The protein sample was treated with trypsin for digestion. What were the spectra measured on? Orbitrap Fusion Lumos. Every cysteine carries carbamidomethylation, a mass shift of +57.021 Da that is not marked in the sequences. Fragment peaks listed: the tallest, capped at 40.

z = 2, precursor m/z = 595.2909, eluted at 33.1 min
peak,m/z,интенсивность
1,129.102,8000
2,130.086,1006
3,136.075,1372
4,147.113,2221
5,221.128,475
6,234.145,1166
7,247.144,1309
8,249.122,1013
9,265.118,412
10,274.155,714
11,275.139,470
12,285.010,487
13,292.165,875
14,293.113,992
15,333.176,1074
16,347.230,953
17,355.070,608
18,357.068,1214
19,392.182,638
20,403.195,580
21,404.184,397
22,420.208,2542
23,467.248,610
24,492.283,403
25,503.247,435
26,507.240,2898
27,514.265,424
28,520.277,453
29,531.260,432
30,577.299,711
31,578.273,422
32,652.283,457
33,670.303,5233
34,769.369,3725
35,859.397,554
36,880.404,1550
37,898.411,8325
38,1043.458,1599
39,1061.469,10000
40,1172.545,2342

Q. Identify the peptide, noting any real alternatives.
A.
1. KYEVYSSGEK, high, 99%

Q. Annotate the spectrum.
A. [(1061.469, "y9"), (898.411, "y8"), (129.102, "y1-H2O"), (670.303, "y6"), (769.369, "y7"), (507.240, "y5"), (420.208, "y4"), (147.113, "y1"), (1043.458, "b9"), (880.404, "y8-H2O"), (136.075, "Imm-Y"), (333.176, "y3"), (130.086, "y1-NH3"), (293.113, "internal-YE"), (292.165, "b2"), (274.155, "b2-H2O"), (392.182, "internal-YEV"), (403.195, "b3-H2O"), (275.139, "b2-NH3"), (520.277, "b4"), (503.247, "b4-NH3"), (265.118, "internal-YE-CO"), (492.283, "a4"), (404.184, "b3-NH3")]

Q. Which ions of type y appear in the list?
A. y1, y3, y4, y5, y6, y7, y8 and y9.

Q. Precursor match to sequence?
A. The m/z should be 595.2904 in theory, so the error is +0.8 ppm.

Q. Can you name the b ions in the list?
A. b2, b4 and b9.

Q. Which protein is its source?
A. AAA+ ATPase domain-containing protein (g.40553, A0A1B6F8M3, Cuerna arida), residues 1266 to 1275 (shared; other genes: 1).